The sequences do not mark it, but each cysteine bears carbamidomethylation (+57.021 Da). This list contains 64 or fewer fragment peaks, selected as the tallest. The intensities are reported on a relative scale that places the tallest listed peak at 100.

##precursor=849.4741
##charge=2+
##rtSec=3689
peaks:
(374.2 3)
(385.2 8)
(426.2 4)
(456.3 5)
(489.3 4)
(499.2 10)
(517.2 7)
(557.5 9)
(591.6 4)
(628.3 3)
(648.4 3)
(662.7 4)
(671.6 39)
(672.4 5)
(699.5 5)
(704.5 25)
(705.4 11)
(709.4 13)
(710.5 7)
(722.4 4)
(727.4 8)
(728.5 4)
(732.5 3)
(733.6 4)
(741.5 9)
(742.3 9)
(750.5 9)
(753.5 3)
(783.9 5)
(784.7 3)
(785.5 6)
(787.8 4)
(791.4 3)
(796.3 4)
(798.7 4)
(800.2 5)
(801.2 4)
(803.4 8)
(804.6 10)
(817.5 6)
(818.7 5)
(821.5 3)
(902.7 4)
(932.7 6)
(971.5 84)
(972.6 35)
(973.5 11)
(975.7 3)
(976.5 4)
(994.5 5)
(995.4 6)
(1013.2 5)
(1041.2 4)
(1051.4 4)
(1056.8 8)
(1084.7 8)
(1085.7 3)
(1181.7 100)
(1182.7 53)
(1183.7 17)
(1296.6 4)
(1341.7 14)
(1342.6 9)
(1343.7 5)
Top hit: VVGTCPLPAVFTAPIR (confidence 99%)
Modified residues: only the fixed ones | Intensity explained: 73% | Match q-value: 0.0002 | Taxon: Trypanosoma cruzi | Neutral mass: 1696.934 Da | Order taken from the database: G3-T4, P8-A9, P14-R16
Fragment ions:
y3: 385.2
y4: 456.3
y5: 557.5
y6: 704.5
y7: 803.4
y9: 971.5
y10: 1084.7
y11: 1181.7
y12: 1341.7
y12++: 671.6
y14++: 750.5
b5: 517.2
b7: 727.4
b10: 994.5
y7-H2O: 785.5
y14-H2O++: 741.5
b5-H2O: 499.2
b7-H2O: 709.4
b10-H2O: 976.5
a5: 489.3
a7: 699.5
y6 isotope: 705.4
b7-H2O isotope: 710.5
b7 isotope: 728.5
y9 isotope: 972.6
y10 isotope: 1085.7
y11 isotope: 1182.7
y12 isotope: 1342.6

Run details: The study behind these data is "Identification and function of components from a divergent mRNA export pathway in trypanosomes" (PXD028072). The specimen is from Trypanosoma cruzi Dm28c. Affinity-purified proteins were run into 4–12% NuPAGE gel, silver-stained, excised and digested in-gel with trypsin; peptides were analysed by nano LC-MS/MS on C18 with an Orbitrap (data-dependent CID). Enzymatic digestion was performed using trypsin. Source instrument: LTQ Orbitrap XL ETD. MS2 resolution: low (0.5 m/z tolerance).